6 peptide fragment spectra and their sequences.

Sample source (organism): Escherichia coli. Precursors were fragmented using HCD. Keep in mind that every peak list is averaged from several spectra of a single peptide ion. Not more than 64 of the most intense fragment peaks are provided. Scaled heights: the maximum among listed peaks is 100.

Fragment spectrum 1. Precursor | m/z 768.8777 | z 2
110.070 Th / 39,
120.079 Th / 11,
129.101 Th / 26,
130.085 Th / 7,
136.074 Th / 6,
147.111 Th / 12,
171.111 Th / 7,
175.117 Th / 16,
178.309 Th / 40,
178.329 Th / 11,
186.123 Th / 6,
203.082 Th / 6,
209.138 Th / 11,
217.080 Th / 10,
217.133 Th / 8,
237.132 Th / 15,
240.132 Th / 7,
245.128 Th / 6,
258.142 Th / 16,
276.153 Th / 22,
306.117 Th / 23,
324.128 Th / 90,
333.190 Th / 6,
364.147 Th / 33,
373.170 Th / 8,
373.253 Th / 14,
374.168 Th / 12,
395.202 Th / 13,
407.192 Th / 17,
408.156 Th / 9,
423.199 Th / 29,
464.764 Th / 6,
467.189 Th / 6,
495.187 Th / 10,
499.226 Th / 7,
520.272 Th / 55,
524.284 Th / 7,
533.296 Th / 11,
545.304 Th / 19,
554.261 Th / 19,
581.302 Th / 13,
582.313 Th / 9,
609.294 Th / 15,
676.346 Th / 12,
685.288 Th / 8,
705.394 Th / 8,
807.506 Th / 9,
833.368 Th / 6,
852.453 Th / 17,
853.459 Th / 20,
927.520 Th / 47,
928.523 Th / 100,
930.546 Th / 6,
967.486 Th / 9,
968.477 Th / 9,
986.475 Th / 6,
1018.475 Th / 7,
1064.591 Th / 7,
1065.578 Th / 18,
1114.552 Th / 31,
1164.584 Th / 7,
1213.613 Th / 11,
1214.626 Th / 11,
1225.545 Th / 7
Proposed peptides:
1. GEHVFDFGKPFEK: high
Intensity explained: 42% | Cleavages seen: 8 of 12 | Protein's organism: Escherichia coli
Peaks accounted for: 110.070 [imm. H] | 120.079 [imm. F] | 129.101 [y1-H2O] | 130.085 [y1-NH3] | 147.111 [y1] | 258.142 [y2-H2O] | 276.153 [y2] | 306.117 [b3-H2O] | 324.128 [b3] | 333.190 [int. FGK] | 374.168 [int. PFE] | 395.202 [a4] | 423.199 [b4] | 467.189 [int. FDFG] | 499.226 [int. HVFD] | 520.272 [y4] | 685.288 [b6] | 705.394 [y6] | 852.453 [y7] | 967.486 [y8] | 968.477 [y8 isotope] | 1213.613 [y10] | 1214.626 [y10 isotope]

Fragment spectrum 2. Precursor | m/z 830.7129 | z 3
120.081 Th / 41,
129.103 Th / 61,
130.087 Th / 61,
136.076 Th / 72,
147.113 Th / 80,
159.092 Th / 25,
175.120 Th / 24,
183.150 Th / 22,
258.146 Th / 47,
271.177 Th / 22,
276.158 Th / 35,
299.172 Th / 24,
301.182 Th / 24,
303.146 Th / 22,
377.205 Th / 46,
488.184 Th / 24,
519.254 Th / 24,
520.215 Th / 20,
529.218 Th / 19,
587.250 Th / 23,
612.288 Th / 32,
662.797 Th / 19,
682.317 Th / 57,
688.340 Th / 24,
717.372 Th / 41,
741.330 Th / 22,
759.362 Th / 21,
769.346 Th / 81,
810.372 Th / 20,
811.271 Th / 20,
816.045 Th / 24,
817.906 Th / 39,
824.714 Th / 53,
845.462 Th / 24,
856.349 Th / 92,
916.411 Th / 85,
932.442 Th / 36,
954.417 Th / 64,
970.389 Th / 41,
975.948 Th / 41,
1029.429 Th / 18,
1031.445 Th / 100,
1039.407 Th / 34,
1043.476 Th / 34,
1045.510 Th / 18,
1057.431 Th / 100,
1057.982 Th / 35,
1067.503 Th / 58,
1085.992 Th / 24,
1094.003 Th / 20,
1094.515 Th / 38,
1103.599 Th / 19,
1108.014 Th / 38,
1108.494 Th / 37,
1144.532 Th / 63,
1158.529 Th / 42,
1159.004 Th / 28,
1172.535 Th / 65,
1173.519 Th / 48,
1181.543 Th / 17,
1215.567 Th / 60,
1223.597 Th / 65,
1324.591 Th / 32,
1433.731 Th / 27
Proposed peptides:
1. GAGLQFNPM[+15.9949]EN[+0.9840]VALDFSYEQSR: fairly high
2. GAGLQFN[+0.9840]PM[+15.9949]ENVALDFSYEQSR: very low
Too few site-determining ions to place the modification firmly.
Intensity explained: 34% | Cleavages seen: 12 of 21 | Protein's organism: Escherichia coli
Peaks accounted for, taking the likeliest candidate: 120.081 [imm. F] | 136.076 [imm. Y] | 175.120 [y1] | 271.177 [a4] | 299.172 [b4] | 488.184 [int. NPM[+15.9949]E] | 519.254 [y4] | 682.317 [y5] | 688.340 [b7] | 769.346 [y6] | 824.714 [p-H2O³⁺] | 916.411 [y7] | 932.442 [b9] | 1031.445 [y8] | 1144.532 [y9] | 1172.535 [y20-H2O²⁺] | 1181.543 [y20²⁺] | 1215.567 [y10]

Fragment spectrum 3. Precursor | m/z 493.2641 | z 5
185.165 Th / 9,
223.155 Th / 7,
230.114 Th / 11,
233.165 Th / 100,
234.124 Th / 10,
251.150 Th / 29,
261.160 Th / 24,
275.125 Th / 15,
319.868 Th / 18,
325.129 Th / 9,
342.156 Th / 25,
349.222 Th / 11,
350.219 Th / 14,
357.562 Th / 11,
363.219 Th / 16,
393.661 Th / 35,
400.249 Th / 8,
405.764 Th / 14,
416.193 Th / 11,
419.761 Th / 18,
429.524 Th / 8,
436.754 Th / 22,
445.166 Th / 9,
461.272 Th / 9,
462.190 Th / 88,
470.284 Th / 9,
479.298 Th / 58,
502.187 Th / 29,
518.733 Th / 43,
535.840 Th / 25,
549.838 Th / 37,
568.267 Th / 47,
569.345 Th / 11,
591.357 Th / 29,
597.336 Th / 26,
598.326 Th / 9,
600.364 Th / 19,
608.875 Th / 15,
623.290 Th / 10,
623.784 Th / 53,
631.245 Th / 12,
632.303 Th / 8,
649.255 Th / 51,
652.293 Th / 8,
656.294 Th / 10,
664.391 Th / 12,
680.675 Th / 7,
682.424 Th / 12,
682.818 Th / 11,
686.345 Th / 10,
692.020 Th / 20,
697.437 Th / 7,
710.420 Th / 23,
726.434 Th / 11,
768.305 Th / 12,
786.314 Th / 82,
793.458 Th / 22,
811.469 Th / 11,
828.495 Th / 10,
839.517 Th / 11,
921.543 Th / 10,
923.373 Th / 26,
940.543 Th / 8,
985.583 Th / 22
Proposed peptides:
1. FIKPTRELITQVIHHFC[+57.0215]WH: high
Intensity explained: 70% | Cleavages seen: 13 of 18 | Protein's organism: Escherichia coli
Peaks accounted for: 223.155 [int. IH-CO] | 230.114 [int. TQ] | 233.165 [a2] | 251.150 [int. IH] | 261.160 [b2] | 275.125 [int. HH] | 325.129 [y4²⁺] | 342.156 [y2] | 350.219 [int. VIH] | 393.661 [y5²⁺] | 436.754 [b7²⁺] | 445.166 [int. HFC[+57.0215]] | 462.190 [y6²⁺] | 502.187 [y3] | 518.733 [y7²⁺] | 549.838 [b9²⁺] | 568.267 [y8²⁺] | 569.345 [b5-H2O] | 591.357 [b10-H2O²⁺] | 597.336 [int. PTREL] | 600.364 [b10²⁺] | 623.784 [y9-NH3²⁺] | 631.245 [y4-H2O] | 649.255 [y4] | 664.391 [b11²⁺] | 682.818 [y10²⁺] | 692.020 [y16³⁺] | 710.420 [int. PTRELI] | 726.434 [b6-NH3] | 786.314 [y5] | 923.373 [y6] | 985.583 [b8]

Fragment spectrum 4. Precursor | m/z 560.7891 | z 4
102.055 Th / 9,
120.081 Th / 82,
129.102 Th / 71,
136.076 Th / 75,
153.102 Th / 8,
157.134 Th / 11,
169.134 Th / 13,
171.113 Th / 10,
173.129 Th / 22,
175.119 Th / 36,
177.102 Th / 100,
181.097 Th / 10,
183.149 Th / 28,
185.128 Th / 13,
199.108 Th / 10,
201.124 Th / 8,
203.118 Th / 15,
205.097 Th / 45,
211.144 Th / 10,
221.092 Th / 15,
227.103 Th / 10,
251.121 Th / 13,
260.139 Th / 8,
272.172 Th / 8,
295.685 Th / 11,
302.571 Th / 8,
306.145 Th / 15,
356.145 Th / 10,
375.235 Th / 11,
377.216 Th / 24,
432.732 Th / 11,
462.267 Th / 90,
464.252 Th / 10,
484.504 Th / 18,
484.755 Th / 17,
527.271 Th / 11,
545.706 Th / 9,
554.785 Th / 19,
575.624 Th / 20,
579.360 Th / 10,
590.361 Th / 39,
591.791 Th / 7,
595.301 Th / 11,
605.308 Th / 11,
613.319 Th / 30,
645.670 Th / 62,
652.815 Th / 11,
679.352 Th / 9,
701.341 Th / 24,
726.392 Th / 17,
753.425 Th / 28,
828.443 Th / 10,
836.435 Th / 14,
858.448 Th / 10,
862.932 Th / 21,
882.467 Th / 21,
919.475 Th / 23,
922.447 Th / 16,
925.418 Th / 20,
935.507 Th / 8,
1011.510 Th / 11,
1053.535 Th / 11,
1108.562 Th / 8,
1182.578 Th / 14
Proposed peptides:
1. GFTPLFRPDTPEEYKSTVR: high
Intensity explained: 72% | Cleavages seen: 13 of 18
Peaks accounted for: 102.055 [imm. E] | 120.081 [imm. F] | 136.076 [imm. Y] | 171.113 [int. TP-CO] | 173.129 [int. TV-CO] | 175.119 [y1] | 177.102 [a2] | 181.097 [int. TP-H2O] | 183.149 [int. PL-CO] | 199.108 [int. TP] | 201.124 [int. TV] | 205.097 [b2] | 211.144 [int. PL] | 227.103 [int. PE] | 295.685 [y5²⁺] | 306.145 [b3] | 356.145 [int. PEE] | 375.235 [y3] | 377.216 [y6²⁺] | 432.732 [y7-H2O²⁺] | 462.267 [y4] | 484.504 [y16⁴⁺] | 484.755 [y16⁴⁺ isotope] | 554.785 [y9²⁺] | 575.624 [y14³⁺] | 590.361 [y5] | 605.308 [y10²⁺] | 613.319 [y15³⁺] | 645.670 [y16³⁺] | 679.352 [y17³⁺] | 726.392 [int. PLFRPD] | 753.425 [y6] | 862.932 [y14²⁺] | 882.467 [y7] | 919.475 [y15²⁺] | 1011.510 [y8] | 1108.562 [y9]

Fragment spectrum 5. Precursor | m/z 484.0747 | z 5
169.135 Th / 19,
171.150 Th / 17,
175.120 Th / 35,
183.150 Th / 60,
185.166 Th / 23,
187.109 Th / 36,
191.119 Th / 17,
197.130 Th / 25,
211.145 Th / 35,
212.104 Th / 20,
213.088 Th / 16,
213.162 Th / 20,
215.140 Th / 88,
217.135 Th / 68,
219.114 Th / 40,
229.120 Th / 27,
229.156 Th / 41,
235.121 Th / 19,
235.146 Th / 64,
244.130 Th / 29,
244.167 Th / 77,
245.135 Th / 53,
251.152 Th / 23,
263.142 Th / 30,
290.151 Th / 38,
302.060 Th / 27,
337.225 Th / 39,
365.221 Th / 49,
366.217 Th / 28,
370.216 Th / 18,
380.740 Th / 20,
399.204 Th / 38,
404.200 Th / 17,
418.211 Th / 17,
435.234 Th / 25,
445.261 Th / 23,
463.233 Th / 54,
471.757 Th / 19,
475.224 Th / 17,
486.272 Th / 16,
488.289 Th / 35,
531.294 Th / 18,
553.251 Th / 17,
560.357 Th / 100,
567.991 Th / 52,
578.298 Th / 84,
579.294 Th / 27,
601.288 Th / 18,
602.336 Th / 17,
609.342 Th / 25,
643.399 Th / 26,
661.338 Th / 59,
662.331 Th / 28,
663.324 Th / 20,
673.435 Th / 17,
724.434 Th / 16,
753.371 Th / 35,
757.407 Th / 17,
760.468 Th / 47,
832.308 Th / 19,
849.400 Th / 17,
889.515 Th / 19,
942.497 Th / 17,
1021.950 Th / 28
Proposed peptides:
1. FAALAGAIDEEKVVLESLGSIKR: fairly high
Intensity explained: 23% | Cleavages seen: 10 of 22 | Protein's organism: Escherichia coli
Peaks accounted for: 175.120 [y1] | 191.119 [a2] | 219.114 [b2] | 290.151 [b3] | 337.225 [y6²⁺] | 380.740 [y7²⁺] | 445.261 [y8²⁺] | 531.294 [b6] | 560.357 [y5] | 567.991 [y15³⁺] | 602.336 [b7] | 673.435 [y6] | 760.468 [y7] | 889.515 [y8]

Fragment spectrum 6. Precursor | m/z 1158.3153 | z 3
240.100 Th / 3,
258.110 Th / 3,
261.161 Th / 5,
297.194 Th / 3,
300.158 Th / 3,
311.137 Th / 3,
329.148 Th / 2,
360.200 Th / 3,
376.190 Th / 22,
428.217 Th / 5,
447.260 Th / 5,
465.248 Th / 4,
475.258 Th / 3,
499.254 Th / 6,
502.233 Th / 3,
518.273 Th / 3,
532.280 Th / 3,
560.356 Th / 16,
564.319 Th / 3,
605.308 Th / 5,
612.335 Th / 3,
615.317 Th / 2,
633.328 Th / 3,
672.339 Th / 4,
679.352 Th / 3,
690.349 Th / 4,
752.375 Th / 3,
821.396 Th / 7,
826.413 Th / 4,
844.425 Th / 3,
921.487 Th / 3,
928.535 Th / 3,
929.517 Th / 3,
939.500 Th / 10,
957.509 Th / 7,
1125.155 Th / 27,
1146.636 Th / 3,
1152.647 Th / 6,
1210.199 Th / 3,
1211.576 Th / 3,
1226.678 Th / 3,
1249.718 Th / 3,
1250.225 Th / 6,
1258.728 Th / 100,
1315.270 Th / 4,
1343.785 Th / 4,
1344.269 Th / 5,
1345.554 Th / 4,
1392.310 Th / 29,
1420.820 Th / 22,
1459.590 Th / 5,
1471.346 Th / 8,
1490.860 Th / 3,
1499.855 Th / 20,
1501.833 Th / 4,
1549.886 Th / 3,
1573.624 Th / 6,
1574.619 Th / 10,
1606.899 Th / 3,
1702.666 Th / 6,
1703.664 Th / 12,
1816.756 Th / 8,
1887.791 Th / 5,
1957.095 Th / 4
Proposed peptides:
1. FIDVGTGPGLPGIPLSIVRPEAHFTLLDSLGKR: fairly high
Intensity explained: 70% | Cleavages seen: 12 of 32 | Protein's organism: Escherichia coli
Peaks accounted for: 261.161 [b2] | 376.190 [b3] | 447.260 [a4] | 475.258 [b4] | 532.280 [b5] | 560.356 [y5] | 615.317 [b6-H2O] | 633.328 [b6] | 672.339 [b7-H2O] | 690.349 [b7] | 826.413 [b9-H2O] | 844.425 [b9] | 929.517 [a10] | 939.500 [b10-H2O] | 957.509 [b10] | 1125.155 [y20²⁺] | 1152.647 [p-NH3³⁺] | 1210.199 [y22²⁺] | 1249.718 [y23-H2O²⁺] | 1250.225 [y23-NH3²⁺] | 1258.728 [y23²⁺] | 1315.270 [y24²⁺] | 1343.785 [y25²⁺] | 1344.269 [y25²⁺ isotope] | 1392.310 [y26²⁺] | 1420.820 [y27²⁺] | 1471.346 [y28²⁺] | 1490.860 [y29-H2O²⁺] | 1499.855 [y29²⁺] | 1606.899 [y31²⁺]